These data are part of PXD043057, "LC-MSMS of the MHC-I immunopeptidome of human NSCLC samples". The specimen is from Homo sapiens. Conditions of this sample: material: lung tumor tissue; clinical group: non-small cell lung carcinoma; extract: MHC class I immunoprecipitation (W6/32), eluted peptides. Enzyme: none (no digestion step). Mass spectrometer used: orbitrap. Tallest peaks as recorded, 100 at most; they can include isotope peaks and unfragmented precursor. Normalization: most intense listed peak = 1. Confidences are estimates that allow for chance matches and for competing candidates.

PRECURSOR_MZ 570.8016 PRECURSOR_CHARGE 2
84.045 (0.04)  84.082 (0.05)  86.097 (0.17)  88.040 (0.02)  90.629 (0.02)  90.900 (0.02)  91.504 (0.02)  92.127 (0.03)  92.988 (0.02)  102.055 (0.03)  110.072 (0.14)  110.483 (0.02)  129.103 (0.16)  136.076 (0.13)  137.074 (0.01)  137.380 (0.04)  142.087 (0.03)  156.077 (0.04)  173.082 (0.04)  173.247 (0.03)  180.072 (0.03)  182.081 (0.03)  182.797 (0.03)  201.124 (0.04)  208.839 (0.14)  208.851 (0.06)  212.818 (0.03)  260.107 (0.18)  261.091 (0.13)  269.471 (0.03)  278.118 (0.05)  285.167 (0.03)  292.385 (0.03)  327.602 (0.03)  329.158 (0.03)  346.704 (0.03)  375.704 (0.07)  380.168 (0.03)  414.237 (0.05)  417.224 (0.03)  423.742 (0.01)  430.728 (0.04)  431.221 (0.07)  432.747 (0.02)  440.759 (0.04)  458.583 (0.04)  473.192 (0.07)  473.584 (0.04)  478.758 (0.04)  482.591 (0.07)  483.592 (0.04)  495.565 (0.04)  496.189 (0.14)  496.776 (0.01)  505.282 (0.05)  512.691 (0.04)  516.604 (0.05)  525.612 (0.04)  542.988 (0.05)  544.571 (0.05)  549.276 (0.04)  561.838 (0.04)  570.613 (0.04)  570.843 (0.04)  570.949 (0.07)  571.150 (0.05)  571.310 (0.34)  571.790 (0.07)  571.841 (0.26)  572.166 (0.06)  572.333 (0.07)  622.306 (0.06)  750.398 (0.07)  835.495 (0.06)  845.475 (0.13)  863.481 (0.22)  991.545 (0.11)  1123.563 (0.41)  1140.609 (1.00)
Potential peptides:
#1 QRHAEKIQM (99%)
PTMs: none; Elemental formula: C47H81N17O14S; Matched intensity: 25%; Bonds covered: 5 of 8; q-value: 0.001; Taxon: Homo sapiens
Explained peaks:
| m/z | ion |
|---|---|
| 278.118 | y2+ |
| 285.167 | b2+ |
| 622.306 | b5+ |
| 750.398 | b6+ |
| 375.704 | b6++ |
| 863.481 | b7+ |
| 991.545 | b8+ |
| 260.107 | y2-H2O+ |
| 261.091 | y2-NH3+ |
| 845.475 | b7-H2O+ |
| 835.495 | a7+ |
| 84.045 | imm. E-H2O |
| 84.082 | imm. K-NH3 |
| 86.097 | imm. L/I |
| 102.055 | imm. E |
| 110.072 | imm. H |